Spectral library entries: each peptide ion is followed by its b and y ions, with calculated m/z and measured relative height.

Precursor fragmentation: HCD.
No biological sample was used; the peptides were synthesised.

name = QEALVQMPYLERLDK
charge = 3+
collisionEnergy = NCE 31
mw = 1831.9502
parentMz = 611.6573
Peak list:
147.113[8.0] (y_1)
258.108[11.0] (b_2)
262.140[6.0] (y_2)
266.166[2.0] (y_4^2)
329.146[8.0] (b_3)
375.224[2.0] (y_3)
387.229[2.0] (y_6^2)
442.230[5.0] (b_4)
468.761[3.0] (y_7^2)
517.287[71.0] (y_8^2)
531.325[6.0] (y_4)
541.298[7.0] (b_5)
582.808[26.0] (y_9^2)
646.837[22.0] (y_10^2)
660.367[11.0] (y_5)
669.357[6.0] (b_6)
696.371[31.0] (y_11^2)
752.913[9.0] (y_12^2)
773.452[18.0] (y_6)
788.432[13.0] (y_13^2)
800.397[1.0] (b_7)
936.515[17.0] (y_7)
1033.568[100.0] (y_8)
1164.608[15.0] (y_9)
1292.667[4.0] (y_10)

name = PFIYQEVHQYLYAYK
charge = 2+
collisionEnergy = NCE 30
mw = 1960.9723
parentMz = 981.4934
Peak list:
147.113[17.0] (y_1)
245.128[100.0] (b_2)
310.176[33.0] (y_2)
358.213[51.0] (b_3)
381.213[35.0] (y_3)
521.276[5.0] (b_4)
544.277[28.0] (y_4)
571.785[16.0] (b_9^2)
649.334[11.0] (b_5)
653.317[32.0] (b_10^2)
657.361[7.0] (y_5)
709.859[31.0] (b_11^2)
778.377[25.0] (b_6)
802.891[15.0] (y_12^2)
820.424[17.0] (y_6)
826.909[12.0] (b_13^2)
859.433[24.0] (y_13^2)
877.445[13.0] (b_7)
948.483[22.0] (y_7)
1014.504[7.0] (b_8)
1085.542[37.0] (y_8)
1142.563[15.0] (b_9)
1184.610[24.0] (y_9)
1305.626[11.0] (b_10)
1313.652[16.0] (y_10)
1418.710[14.0] (b_11)
1441.711[20.0] (y_11)
1581.774[5.0] (b_12)
1604.774[22.0] (y_12)
1652.811[5.0] (b_13)

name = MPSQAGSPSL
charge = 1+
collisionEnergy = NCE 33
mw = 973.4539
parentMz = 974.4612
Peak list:
219.134[16.0] (y_2)
229.101[21.3] (b_2)
316.133[23.4] (b_3)
316.187[100.0] (y_3)
403.219[22.3] (y_4)
444.191[59.6] (b_4)
515.228[46.8] (b_5)
531.277[10.6] (y_6)
572.250[17.0] (b_6)
659.282[30.9] (b_7)
843.421[14.9] (y_9)

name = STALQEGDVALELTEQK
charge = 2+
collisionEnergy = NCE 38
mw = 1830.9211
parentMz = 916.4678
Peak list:
147.113[16.1] (y_1)
189.087[22.6] (b_2)
260.124[100.0] (b_3)
275.171[48.4] (y_2)
373.208[32.3] (b_4)
404.214[22.6] (y_3)
505.262[87.1] (y_4)
618.346[61.3] (y_5)
630.309[6.5] (b_6)
730.367[6.5] (y_13^2)
747.388[41.9] (y_6)
860.472[35.5] (y_7)
931.509[41.9] (y_8)
1030.578[19.4] (y_9)
1145.605[6.5] (y_10)
1202.626[29.0] (y_11)
1331.669[19.4] (y_12)

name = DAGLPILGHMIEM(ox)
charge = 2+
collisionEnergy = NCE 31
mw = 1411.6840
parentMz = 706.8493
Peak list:
166.053[12.0] (y_1)
187.071[19.0] (b_2)
244.093[100.0] (b_3)
295.096[8.0] (y_2)
357.177[13.0] (b_4)
408.180[2.0] (y_3)
454.230[2.0] (b_5)
528.764[24.0] (y_9^2)
539.220[3.0] (y_4)
567.314[2.0] (b_6)
676.279[4.0] (y_5)
733.301[10.0] (y_6)
846.385[14.0] (y_7)
874.478[2.0] (b_9)
959.469[4.0] (y_8)
1005.519[4.0] (b_10)
1056.522[63.0] (y_9)
1118.603[3.0] (b_11)
1247.645[2.0] (b_12)